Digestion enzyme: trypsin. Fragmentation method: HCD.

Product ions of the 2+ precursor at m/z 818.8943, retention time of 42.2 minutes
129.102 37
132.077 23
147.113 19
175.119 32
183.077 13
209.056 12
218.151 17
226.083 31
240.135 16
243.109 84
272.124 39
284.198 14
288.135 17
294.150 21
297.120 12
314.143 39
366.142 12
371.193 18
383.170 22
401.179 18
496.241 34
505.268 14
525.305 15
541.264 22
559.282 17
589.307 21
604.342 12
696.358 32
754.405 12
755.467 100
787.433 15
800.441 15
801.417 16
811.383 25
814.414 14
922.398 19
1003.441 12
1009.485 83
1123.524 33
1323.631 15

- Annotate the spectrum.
  147.113 y1 | 218.151 y2 | 496.241 y4 | 696.358 y6 | 811.383 y7 | 1009.485 y9 | 1123.524 y10 | 1323.631 y12 | 243.109 b2 | 314.143 b3 | 401.179 b4 | 129.102 y1-H2O | 226.083 b2-NH3 | 297.120 b3-NH3 | 383.170 b4-H2O

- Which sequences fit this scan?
  NQASLNPTN(+0.98)TVYDAK
Estimated probability: 99%
Alternative assignments: nothing close

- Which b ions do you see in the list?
  b2, b3 and b4.

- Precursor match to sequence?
  The theoretical value, m/z 818.8943, yields a relative error of 0.0 ppm.

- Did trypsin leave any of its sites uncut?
  Zero missed sites.

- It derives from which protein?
  Uncharacterized protein (PANT1444_LOCUS8548, A0A7S0EII7, Phaeocystis antarctica), residues 98 to 112.